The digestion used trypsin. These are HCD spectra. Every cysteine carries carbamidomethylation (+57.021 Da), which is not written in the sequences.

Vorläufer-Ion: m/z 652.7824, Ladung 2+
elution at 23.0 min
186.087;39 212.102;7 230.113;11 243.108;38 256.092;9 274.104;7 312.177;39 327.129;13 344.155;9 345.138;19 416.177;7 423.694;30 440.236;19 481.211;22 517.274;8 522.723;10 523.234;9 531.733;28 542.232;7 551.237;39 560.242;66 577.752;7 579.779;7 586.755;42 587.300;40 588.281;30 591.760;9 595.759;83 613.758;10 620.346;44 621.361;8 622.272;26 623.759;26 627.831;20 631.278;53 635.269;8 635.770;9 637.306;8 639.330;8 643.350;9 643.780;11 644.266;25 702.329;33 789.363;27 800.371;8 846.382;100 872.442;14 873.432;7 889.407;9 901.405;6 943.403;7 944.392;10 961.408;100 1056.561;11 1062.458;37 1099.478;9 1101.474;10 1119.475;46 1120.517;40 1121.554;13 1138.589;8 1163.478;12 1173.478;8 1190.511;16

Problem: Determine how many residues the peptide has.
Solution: Residues: 12.

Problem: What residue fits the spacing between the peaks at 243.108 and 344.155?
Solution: The gap is 101.047, which matches threonine (T), residue mass 101.048.

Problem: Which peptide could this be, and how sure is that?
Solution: (carb)-AAGTDGSDFQHR (99%)

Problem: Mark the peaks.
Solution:
- y2, 312.177
- y3, 440.236
- y4, 587.300
- y5, 702.329
- y6, 789.363
- y7, 846.382
- y7^2, 423.694
- y8, 961.408
- y8^2, 481.211
- y9, 1062.458
- y9^2, 531.733
- y10, 1119.475
- y10^2, 560.242
- y11, 1190.511
- y11^2, 595.759
- b2, 186.087
- b3, 243.108
- b4, 344.155
- y8-18, 943.403
- y8-17, 944.392
- y9-18^2, 522.723
- y10-18, 1101.474
- y10-18^2, 551.237
- y11-17, 1173.478
- y11-18^2, 586.755
- precursor-18^2, 643.780
- precursor-17^2, 644.266
- int. AGT-18, 212.102
- int. AGT, 230.113
- int. GTD-18, 256.092
- int. GTD, 274.104
- int. AGTD, 345.138